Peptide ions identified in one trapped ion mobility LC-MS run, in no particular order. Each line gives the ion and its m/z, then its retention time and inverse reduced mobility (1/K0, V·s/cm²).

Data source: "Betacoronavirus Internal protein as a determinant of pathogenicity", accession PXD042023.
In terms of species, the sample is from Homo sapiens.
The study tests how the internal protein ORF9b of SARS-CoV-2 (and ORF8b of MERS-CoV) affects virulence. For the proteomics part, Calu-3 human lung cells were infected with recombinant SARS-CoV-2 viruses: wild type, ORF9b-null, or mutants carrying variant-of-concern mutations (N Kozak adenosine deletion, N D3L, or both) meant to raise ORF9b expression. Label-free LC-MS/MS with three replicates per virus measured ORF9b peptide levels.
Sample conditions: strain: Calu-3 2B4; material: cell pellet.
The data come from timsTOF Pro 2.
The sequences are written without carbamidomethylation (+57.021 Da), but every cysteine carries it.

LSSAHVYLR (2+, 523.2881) RT 17.1 min; 1/K0 = 0.885
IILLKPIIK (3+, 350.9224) RT 36.7 min; 1/K0 = 0.741
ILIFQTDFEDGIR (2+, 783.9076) RT 48.3 min; 1/K0 = 1.096
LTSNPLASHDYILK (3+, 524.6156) RT 34.2 min; 1/K0 = 0.842
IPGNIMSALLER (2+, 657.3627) RT 47.1 min; 1/K0 = 0.965
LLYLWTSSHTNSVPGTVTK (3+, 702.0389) RT 38.9 min; 1/K0 = 0.959
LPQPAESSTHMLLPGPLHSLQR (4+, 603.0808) RT 39.0 min; 1/K0 = 0.914
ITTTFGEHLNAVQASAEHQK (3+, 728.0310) RT 26.7 min; 1/K0 = 0.989
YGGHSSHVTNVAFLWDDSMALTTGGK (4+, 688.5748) RT 43.2 min; 1/K0 = 0.986
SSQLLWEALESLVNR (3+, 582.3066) RT 56.2 min; 1/K0 = 0.865
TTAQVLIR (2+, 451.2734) RT 21.2 min; 1/K0 = 0.799
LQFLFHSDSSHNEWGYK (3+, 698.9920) RT 37.3 min; 1/K0 = 0.894
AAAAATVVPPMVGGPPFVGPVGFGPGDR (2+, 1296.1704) RT 51.3 min; 1/K0 = 1.292
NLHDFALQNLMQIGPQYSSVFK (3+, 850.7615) RT 51.3 min; 1/K0 = 0.978
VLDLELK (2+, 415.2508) RT 34.5 min; 1/K0 = 0.802
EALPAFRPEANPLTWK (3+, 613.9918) RT 42.3 min; 1/K0 = 0.818
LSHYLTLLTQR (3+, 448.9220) RT 34.9 min; 1/K0 = 0.768
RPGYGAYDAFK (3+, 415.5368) RT 21.6 min; 1/K0 = 0.723
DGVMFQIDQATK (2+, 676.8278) RT 38.2 min; 1/K0 = 0.937
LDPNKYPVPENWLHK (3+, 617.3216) RT 35.4 min; 1/K0 = 0.904
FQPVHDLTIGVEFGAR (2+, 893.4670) RT 41.9 min; 1/K0 = 1.098
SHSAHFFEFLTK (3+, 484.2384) RT 33.3 min; 1/K0 = 0.816
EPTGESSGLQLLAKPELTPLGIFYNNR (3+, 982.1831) RT 51.7 min; 1/K0 = 1.059
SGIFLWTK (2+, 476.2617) RT 41.9 min; 1/K0 = 0.804
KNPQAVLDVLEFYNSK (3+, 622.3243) RT 44.1 min; 1/K0 = 0.811
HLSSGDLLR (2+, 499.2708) RT 19.4 min; 1/K0 = 0.844
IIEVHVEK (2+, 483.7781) RT 50.4 min; 1/K0 = 0.829
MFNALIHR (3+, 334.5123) RT 26.5 min; 1/K0 = 0.696
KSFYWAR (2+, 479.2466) RT 19.4 min; 1/K0 = 0.835
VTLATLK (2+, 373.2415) RT 23.2 min; 1/K0 = 0.741
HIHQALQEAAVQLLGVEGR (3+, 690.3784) RT 40.5 min; 1/K0 = 0.966
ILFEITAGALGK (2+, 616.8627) RT 45.3 min; 1/K0 = 0.917
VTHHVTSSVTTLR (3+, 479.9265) RT 12.9 min; 1/K0 = 0.781
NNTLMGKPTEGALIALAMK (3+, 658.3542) RT 42.7 min; 1/K0 = 0.959